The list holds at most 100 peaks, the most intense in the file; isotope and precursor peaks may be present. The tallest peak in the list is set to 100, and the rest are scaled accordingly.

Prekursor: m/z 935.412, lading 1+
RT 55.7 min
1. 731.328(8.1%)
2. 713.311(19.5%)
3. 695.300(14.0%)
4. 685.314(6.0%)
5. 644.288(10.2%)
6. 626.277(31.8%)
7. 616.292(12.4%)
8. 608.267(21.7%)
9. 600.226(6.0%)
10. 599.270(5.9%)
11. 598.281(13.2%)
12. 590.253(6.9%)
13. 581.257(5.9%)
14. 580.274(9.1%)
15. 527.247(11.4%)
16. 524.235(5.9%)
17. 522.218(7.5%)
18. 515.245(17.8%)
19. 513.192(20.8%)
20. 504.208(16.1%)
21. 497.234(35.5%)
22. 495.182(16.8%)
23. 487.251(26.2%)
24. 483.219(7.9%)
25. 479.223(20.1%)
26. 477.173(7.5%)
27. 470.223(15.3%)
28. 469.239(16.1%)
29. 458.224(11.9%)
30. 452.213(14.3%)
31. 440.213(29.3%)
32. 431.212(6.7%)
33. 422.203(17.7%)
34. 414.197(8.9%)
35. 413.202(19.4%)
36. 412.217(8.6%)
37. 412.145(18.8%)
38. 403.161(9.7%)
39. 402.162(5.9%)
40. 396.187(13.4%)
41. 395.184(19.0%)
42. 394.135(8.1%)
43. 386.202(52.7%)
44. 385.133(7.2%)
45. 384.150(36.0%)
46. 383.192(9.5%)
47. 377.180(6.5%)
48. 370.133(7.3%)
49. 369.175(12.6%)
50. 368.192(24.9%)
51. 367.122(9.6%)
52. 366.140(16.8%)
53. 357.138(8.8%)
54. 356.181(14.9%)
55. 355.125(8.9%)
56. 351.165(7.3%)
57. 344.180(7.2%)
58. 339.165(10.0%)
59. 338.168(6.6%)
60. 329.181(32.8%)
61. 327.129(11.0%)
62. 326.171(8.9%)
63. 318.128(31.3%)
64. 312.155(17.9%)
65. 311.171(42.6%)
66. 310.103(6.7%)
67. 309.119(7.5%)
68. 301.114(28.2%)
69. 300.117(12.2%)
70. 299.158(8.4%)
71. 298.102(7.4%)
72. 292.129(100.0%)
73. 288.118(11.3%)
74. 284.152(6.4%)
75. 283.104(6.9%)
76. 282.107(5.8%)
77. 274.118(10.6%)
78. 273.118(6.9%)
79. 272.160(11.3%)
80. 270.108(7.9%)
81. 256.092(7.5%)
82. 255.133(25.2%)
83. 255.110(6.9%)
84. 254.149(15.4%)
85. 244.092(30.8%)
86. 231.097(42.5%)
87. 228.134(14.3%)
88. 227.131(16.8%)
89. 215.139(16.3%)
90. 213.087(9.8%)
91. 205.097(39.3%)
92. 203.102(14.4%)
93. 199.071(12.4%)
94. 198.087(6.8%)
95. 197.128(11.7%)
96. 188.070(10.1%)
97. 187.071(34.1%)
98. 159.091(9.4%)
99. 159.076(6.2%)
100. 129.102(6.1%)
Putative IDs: {"GEGGLTESW": "99%"}
PTMs: none
Calculated monoisotopic mass: 934.4032 Da
Matched intensity: 43%
Bonds covered: 7 of 8
Protein's organism: Homo sapiens
Residues whose order the peaks leave open: G1-E2
Peak assignments: a2 at 159.076, imm W at 159.091, b2 at 187.071, y1 at 205.097, GGL internal at 228.134, b3 at 244.092, GLT-H2O internal at 254.149, GLT internal at 272.160, a4 at 273.118, y2-H2O at 274.118, b4-H2O at 283.104, y2 at 292.129, TES-H2O internal at 300.117, b4 at 301.114, TES internal at 318.128, LTE-H2O internal at 326.171, GGLT internal at 329.181, LTE internal at 344.180, a5 at 386.202, y3-H2O at 403.161, b5 at 414.197, LTES internal at 431.212, a6 at 487.251, b6-H2O at 497.234, y4-H2O at 504.208, b6 at 515.245, y4 at 522.218, a7 at 616.292, b7-H2O at 626.277, b7 at 644.288, b8-H2O at 713.311

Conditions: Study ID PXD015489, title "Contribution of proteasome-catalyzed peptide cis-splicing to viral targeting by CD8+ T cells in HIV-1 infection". Sample origin: Homo sapiens. The analysis was done without digesting the sample with a protease. The spectra were recorded on Orbitrap Fusion Lumos.